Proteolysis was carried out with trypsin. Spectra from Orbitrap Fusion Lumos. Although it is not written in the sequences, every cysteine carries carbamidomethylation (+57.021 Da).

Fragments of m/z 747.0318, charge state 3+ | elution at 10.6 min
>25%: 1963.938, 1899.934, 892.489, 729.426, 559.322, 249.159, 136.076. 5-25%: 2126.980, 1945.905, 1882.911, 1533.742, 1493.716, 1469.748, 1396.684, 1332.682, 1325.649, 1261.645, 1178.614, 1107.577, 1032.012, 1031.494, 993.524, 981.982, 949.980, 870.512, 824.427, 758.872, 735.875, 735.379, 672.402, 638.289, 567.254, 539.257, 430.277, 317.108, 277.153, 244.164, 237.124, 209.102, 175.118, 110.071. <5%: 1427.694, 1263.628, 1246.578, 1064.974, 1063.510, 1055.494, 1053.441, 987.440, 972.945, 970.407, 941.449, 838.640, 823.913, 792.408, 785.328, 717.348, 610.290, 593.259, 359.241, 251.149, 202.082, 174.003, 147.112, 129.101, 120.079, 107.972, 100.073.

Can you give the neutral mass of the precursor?
In daltons, 2238.074, from (m/z − 1.00728) × 3.

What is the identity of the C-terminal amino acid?
Residue: arginine (R).

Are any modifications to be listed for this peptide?
Modified: yes (oxidation on M9).

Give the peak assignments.
y1 (175.12), y3 (359.24), y4 (430.28), y5 (559.32), y6 (672.40), y7 (729.43), y8 (892.49), y9 (993.52), y10 (1107.58), y11 (1178.61), y12 (1325.65), y13 (1396.68), y14 (1533.74), y15++ (823.91), y18++ (981.98), y19++ (1063.51), b2 (277.15), b5 (593.26), y12-CH4SO (1261.65), y13-CH4SO (1332.68), y14-CH4SO (1469.75), y14-NH3++ (758.87), y18-NH3 (1945.91), y19-CH4SO++ (1031.49), a2 (249.16), internal SN (202.08), internal HA (209.10), internal IH (251.15), internal SND (317.11), immonium H (110.07), immonium Y (136.08)

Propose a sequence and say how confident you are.
LYSNDIHAM(ox)ANTYGIEAALR, probability 0.99

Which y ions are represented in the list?
y1, y3, y4, y5, y6, y7, y8, y9, y10, y11, y12, y13, y14, y15, y18 and y19.

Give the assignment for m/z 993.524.
The peak at m/z 993.524 is the ion y9, which here means the last 9 residues (TYGIEAALR), charge 1+.

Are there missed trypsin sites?
No, none.